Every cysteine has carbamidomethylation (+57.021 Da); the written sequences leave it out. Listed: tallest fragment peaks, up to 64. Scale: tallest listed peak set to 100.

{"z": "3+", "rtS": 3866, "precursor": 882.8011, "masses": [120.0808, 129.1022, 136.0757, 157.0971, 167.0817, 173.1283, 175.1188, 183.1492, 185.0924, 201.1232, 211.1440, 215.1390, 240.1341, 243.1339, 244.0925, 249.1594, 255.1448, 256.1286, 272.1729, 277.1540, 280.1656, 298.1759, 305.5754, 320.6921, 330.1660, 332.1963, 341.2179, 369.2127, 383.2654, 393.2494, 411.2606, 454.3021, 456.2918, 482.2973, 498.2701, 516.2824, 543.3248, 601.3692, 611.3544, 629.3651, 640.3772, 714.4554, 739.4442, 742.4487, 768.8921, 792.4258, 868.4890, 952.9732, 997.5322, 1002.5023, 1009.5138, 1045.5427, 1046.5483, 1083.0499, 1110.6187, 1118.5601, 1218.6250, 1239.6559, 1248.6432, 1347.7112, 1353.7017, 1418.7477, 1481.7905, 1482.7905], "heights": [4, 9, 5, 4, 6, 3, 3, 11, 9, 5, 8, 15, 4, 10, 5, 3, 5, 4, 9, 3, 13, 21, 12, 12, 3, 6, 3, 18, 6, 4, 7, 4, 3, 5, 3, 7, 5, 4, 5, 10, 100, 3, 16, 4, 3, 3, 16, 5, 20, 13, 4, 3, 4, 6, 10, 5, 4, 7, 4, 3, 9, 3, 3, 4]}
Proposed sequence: LPSLAFLYMEKNQ(deam)LEEVPSALPR, highly likely; or LPSLAFLYMEKN(deam)QLEEVPSALPR, less likely
The doubt is over which residue is modified.
Mods: deamidation on Q13
Molecular formula: C121H192N28O36S
Calculated mass: 2645.3775 Da
Protein's organism: Mus musculus
Neutral mass: 2645.381 Da
Order not shown by the fragments: L1-P2, Y8-E10, A20-L21
Fragment annotation for the leading candidate: 120.0808 imm. F; 136.0757 imm. Y; 157.0971 PS-CO internal; 167.0817 PS-H2O internal; 173.1283 SL-CO internal; 175.1188 y1+; 183.1492 a2+; 185.0924 PS internal; 201.1232 SL internal; 211.1440 b2+; 215.1390 Q(deam)L-CO internal; 243.1339 Q(deam)L internal; 244.0925 NQ(deam) internal; 249.1594 LY-CO internal; 255.1448 y2-NH3+; 256.1286 PSA internal; 272.1729 y2+; 277.1540 LY internal; 280.1656 b3-H2O+; 298.1759 b3+; 320.6921 y6++; 332.1963 LAF internal; 369.2127 PSLA internal; 383.2654 a4+; 393.2494 b4-H2O+; 411.2606 b4+; 454.3021 a5+; 456.2918 y4+; 482.2973 b5+; 516.2824 PSLAF internal; 543.3248 y5+; 601.3692 a6+; 611.3544 b6-H2O+; 629.3651 b6+; 640.3772 y6+; 714.4554 a7+; 739.4442 y7+; 742.4487 b7+; 768.8921 b13++; 868.4890 y8+; 952.9732 y16++; 997.5322 y9+; 1009.5138 y17++; 1083.0499 y18++; 1110.6187 y10+; 1118.5601 y19++; 1218.6250 y21++; 1239.6559 y11+; 1353.7017 y12+; 1481.7905 y13+; 1482.7905 y13+ isotope

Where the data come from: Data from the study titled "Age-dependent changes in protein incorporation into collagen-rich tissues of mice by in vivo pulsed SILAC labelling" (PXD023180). The sample material stems from Mus musculus. Recorded for this sample: treatment: pulsed SILAC heavy lysine diet. Proteins were proteolysed with trypsin. Fragmented by HCD.